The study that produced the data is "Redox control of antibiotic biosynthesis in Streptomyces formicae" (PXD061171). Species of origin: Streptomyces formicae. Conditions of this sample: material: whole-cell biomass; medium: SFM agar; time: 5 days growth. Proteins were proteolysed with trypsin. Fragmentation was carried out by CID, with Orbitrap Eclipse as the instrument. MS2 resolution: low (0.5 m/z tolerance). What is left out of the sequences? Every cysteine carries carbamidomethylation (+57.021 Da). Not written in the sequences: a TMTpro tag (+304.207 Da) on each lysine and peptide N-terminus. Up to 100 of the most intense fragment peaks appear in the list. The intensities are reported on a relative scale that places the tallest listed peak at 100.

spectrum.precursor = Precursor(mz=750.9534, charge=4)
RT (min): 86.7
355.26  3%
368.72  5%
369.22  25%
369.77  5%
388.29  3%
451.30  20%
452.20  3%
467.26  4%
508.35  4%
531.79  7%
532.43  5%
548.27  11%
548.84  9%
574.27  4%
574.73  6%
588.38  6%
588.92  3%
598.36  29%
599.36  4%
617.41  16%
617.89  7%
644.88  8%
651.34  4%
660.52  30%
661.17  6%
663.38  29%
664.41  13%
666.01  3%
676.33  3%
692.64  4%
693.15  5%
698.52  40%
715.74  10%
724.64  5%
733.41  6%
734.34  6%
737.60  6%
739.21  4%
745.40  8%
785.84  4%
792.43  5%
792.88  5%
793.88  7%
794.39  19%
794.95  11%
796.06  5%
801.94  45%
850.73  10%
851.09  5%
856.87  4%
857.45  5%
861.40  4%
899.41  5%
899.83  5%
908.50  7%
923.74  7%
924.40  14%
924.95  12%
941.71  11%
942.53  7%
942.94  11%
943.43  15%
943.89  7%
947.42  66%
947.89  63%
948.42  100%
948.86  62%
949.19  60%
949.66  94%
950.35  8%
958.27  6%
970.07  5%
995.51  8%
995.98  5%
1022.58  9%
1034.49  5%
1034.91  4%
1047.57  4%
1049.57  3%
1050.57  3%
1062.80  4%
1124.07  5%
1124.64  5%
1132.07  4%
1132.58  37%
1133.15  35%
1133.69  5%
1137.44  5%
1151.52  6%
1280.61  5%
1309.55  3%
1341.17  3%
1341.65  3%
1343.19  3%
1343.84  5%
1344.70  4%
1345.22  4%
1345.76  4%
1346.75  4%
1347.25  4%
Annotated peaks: y1 +K = 451.30; y2 +F = 598.36; y3 +F = 745.40; y4 +Y = 908.50; y5 +N = 1022.58; y6 +E = 1151.52; y7 +E = 1280.61; y10++ +ILK = 970.07; y13++ +PVE = 1132.58; b1 +K = 737.60; b1++ = 369.22; b4 +PVE = 1062.80; b8+++ = 617.41; b9+++ +E = 660.52; b10+++ +N = 698.52; b12+++ +YF = 801.94; y1 M+1 = 452.20; y2 M+1 = 599.36
Peptide: KPVEILKEENYFFK
Reliability: tentative, 50%
Lower-ranked matches: KPVELLKEENYFFK [tentative, 50%]